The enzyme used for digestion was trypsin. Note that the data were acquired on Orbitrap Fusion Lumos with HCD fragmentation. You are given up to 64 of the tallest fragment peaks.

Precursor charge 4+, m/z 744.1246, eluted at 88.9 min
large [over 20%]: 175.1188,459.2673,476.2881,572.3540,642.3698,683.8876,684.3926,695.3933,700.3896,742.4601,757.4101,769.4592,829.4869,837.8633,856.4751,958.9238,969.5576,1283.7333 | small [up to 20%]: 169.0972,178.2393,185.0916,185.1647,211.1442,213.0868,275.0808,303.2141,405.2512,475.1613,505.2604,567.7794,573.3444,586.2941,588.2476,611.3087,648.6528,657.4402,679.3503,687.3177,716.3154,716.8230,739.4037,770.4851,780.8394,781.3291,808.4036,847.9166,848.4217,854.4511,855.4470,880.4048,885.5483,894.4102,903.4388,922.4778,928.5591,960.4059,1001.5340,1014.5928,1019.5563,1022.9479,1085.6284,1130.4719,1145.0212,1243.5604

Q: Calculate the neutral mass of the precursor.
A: From (m/z − 1.00728) × 4 we get 2972.469 Da.

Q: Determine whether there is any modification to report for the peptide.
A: Yes, it bears phosphorylation on T15.

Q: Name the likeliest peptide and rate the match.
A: APPPLPPVYSMETET(ph)PTAEDIQLLKR
Est. probability: 90%
Other candidates: APPPLPPVYSMET(ph)ETPTAEDIQLLKR, probability 5%

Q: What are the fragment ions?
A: 642.37 y11²⁺ | 769.46 b8 | 175.12 y1 | 684.39 y12-H3PO4²⁺ iso1 | 1283.73 y11 | 683.89 y12-H3PO4²⁺ | 476.29 b5 | 1014.59 y8 | 169.10 b2 | 1085.63 y9 | 573.34 b6 | 903.44 y23³⁺ | 405.25 internal PPPL | 885.55 y7 | 848.42 y14²⁺ iso1 | 1019.56 b10 | 847.92 y14²⁺ | 657.44 y5 | 303.21 y2
Likely co-fragmented peptide: RVTNDARENEMDENLEQVSGIIGNLR (4+, m/z 743.87): 459.27 y4 | 572.35 y5 | 586.29 b5 | 742.46 y7 | 829.49 y8 | 928.56 y9